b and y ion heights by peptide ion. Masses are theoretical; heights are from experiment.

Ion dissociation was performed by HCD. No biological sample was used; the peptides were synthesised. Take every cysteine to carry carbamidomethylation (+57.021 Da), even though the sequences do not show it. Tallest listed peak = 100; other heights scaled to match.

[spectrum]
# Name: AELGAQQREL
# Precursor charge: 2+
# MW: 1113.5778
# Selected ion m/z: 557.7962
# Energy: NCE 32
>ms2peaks
132.102   1 <y1>
201.087   50 <b2>
314.171   3 <b3>
337.185   2 <y5²⁺>
371.193   3 <b4>
372.704   2 <y6²⁺>
401.214   1 <y7²⁺>
417.246   8 <y3>
442.230   1 <b5>
457.756   11 <y8²⁺>
545.304   17 <y4>
673.363   26 <y5>
744.400   22 <y6>
801.421   100 <y7>
854.448   1 <b8>
914.505   43 <y8>

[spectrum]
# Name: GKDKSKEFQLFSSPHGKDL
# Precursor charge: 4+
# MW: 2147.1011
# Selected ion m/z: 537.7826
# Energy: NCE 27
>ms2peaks
132.102   60 <y1>
186.124   60 <b2>
301.151   20 <b3>
333.682   40 <y6²⁺>
432.245   40 <y4>
460.745   40 <b8²⁺>
494.248   80 <y9²⁺>
524.775   80 <b9²⁺>
550.790   40 <y10²⁺>
569.304   20 <y5>
581.317   60 <b10²⁺>
616.660   40 <y16³⁺>
655.002   100 <y17³⁺>
666.357   20 <y6>
673.009   40 <b18³⁺>
741.883   40 <b13²⁺>
840.421   20 <y8>
987.489   20 <y9>

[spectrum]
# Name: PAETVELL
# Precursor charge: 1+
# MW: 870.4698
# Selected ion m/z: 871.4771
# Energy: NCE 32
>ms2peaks
132.102   2 <y1>
169.097   37 <b2>
245.186   4 <y2>
298.140   100 <b3>
399.187   89 <b4>
498.256   31 <b5>
627.298   65 <b6>
740.383   18 <b7>

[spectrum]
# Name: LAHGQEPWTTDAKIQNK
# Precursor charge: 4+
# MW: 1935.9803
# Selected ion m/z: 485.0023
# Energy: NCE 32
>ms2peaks
131.081   1 <y2²⁺>
147.113   18 <y1>
185.128   3 <b2>
195.111   1 <y3²⁺>
254.137   1 <b5²⁺>
261.156   21 <y2>
315.700   7 <y5²⁺>
318.659   12 <b6²⁺>
322.187   24 <b3>
340.189   1 <y9³⁺>
351.219   51 <y6²⁺>
367.185   27 <b7²⁺>
379.209   10 <b4>
389.214   14 <y3>
408.732   19 <y7²⁺>
434.566   33 <y11³⁺>
459.256   42 <y8²⁺>
502.298   40 <y4>
507.267   47 <b5>
509.780   100 <y9²⁺>
559.618   1 <b15³⁺>
561.272   2 <b10²⁺>
597.632   6 <b16³⁺>
602.820   33 <y10²⁺>
608.639   1 <y16³⁺>
630.393   13 <y5>
636.310   68 <b6>
651.346   33 <y11²⁺>
701.430   18 <y6>
733.363   13 <b7>
816.457   25 <y7>
917.505   17 <y8>
919.442   4 <b8>
1018.553   17 <y9>
1204.632   2 <y10>